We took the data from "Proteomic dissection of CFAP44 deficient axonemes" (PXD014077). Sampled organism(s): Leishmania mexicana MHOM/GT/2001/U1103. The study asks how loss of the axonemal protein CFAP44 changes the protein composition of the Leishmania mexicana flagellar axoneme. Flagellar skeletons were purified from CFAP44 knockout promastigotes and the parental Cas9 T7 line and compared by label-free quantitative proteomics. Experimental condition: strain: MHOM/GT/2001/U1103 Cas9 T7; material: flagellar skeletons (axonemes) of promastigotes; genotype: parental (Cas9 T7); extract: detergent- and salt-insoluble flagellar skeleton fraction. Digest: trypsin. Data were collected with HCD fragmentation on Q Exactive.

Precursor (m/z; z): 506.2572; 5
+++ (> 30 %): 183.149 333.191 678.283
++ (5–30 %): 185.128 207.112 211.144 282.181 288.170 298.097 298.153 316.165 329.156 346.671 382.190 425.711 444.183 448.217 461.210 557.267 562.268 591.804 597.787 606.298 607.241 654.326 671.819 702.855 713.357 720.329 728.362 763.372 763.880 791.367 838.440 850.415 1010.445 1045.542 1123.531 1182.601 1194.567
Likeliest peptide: AYDRGDLPIAIC[+57.0215]HGSRPTVDWK
Assignment confidence: 90%
Modified residues: carbamidomethylation on C12
Elemental formula: C111H171N33O33S
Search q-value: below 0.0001
Protein match: Uncharacterized protein (LMXM_25_2200, E9AXV4)
Protein positions: 126-147
Species: Leishmania mexicana
Order not fixed by the main ion series: A1-D6, P8-I9, G14-V19, W21-K22
Fragment assignments: 678.283 b(6) | 333.191 y(2) | 183.149 int(LP-CO) | 444.183 int(DRGD) | 791.367 b(7) | 207.112 a(2) | 763.880 y(13)^2 | 1045.542 y(9) | 671.819 y(11)^2 | 316.165 y(2)-NH3 | 282.181 int(PIA) | 211.144 int(LP) | 591.804 y(10)^2 | 298.097 int(C[+57.0215]H) | 1182.601 y(10) | 329.156 int(DRG) | 448.217 y(3) | 185.128 int(IA) | 728.362 y(12)^2 | 763.372 a(7)